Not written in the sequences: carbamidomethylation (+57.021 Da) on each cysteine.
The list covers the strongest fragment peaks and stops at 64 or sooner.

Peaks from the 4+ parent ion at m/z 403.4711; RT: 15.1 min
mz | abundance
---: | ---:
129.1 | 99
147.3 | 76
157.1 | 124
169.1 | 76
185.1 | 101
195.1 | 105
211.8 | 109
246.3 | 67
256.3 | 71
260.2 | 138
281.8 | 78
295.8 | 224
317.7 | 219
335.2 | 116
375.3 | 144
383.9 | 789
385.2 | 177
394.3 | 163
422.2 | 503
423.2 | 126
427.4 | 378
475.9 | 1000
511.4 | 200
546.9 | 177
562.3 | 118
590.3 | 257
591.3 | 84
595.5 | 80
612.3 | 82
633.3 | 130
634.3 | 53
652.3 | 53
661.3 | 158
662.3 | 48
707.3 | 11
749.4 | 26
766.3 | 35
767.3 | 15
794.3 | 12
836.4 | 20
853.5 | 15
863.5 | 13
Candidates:
* RHGAPAAPSPPPRGSR - 0.99
Monoisotopic mass: 1609.8550 Da
Precursor error: +0.2 ppm
Protein: TBC1 domain family member 10B (Tbc1d10b, Q8BHL3)
Taxon: Mus musculus
Neutral mass: 1609.855 Da
Labelled peaks:
mz,ion
129.1,a1+
157.1,y1-H2O+
211.8,b4++
260.2,b5++
295.8,b6++
317.7,y9+++
335.2,y6++ or y10-H2O+++
383.9,y7++
422.2,b4+
427.4,y8++
475.9,y9++
511.4,y10++ or b11-H2O++
546.9,y11++
562.3,a6+
590.3,b6+
591.3,b6+ isotope
595.5,y12++
633.3,a7+
652.3,y6-NH3+
661.3,b7+
662.3,b7+ isotope
749.4,y7-NH3+
766.3,y7+
767.3,y7+ isotope
853.5,y8+

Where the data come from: Species of origin: Mus musculus. The study maps proteins that bind the glutamate receptor delta-1 (GluD1) at developing synapses, to explain how it organises inhibitory synapses. GluD1 was immunoprecipitated from synaptic membrane fractions of postnatal day 15 mouse brains in three independent replicates, each compared with a control pull-down using total rabbit IgG. The sample: strain: Swiss; material: brain synaptic membrane fraction; time: postnatal day 15; extract: immunoprecipitation, on-bead tryptic digest. Proteins were cut into peptides with trypsin. Instrument used: Orbitrap Fusion Lumos. Fragmentation used: HCD. MS2 resolution: low (0.5 m/z tolerance).